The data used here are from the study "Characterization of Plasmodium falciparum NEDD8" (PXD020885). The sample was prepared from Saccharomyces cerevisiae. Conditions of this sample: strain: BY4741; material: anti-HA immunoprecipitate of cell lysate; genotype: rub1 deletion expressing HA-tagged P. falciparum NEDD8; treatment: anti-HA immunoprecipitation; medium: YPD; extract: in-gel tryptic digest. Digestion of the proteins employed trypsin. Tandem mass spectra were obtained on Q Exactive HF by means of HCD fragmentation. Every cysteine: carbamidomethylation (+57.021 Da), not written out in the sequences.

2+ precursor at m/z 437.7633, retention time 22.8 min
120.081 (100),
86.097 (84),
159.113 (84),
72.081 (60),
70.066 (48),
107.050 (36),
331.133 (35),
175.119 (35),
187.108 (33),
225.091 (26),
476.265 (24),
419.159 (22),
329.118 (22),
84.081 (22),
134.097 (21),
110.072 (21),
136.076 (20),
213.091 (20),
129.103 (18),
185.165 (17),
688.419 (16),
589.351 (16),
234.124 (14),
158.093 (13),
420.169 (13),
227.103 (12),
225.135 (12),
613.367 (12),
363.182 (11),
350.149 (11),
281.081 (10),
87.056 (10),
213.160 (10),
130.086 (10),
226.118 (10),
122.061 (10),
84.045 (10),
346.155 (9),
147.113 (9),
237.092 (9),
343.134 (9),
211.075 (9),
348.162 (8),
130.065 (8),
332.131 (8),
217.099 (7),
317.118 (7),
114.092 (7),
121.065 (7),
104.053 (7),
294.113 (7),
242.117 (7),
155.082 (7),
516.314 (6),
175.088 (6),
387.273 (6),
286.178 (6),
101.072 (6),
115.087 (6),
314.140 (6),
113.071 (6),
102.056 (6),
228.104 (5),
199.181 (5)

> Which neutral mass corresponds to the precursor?
873.512 Da, i.e. (m/z − 1.00728) × 2.

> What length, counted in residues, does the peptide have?
Residues: 8.

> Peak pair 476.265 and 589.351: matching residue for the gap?
The gap equals 113.086 and corresponds to leucine or isoleucine (L/I), which has a residue mass of 113.084.

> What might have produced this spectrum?
1. SVVIIGMR (confident)

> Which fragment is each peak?
imm L/I = 86.097 | a2 = 159.113 | imm V = 72.081 | y1 = 175.119 | b2 = 187.108 | y4 = 476.265 | y6 = 688.419 | y5 = 589.351 | y1-NH3 = 158.093 | y3 = 363.182 | y3-NH3 = 346.155 | imm M = 104.053 | b3 = 286.178

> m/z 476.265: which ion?
The ion observed at m/z 476.265 is y4. It represents the last 4 residues (IGMR), charge 1+.

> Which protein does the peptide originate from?
Pentafunctional AROM polypeptide (ARO1, P08566), residues 890 to 897.

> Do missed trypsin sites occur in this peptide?
The peptide contains none.

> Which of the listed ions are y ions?
y1, y3, y4, y5 and y6.